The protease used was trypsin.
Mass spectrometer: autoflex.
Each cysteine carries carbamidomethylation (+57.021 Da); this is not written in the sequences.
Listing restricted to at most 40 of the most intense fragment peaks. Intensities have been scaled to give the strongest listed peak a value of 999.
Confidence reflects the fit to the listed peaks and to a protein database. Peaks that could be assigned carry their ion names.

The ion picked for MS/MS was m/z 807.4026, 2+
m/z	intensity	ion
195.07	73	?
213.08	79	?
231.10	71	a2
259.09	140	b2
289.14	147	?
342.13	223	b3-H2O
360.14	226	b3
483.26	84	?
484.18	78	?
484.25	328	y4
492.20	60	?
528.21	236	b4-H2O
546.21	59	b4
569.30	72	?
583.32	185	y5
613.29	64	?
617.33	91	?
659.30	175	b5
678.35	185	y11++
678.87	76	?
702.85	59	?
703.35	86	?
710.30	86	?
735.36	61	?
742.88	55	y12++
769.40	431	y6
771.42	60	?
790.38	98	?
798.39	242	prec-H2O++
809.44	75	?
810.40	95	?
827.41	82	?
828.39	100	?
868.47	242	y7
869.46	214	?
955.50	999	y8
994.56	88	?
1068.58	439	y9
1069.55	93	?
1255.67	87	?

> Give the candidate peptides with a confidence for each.
EETWLSVWVHEAK
Estimated probability: 0.99

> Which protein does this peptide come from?
RAS protein activator like-3 (RASAL3, Q86YV0), residues 302 to 314.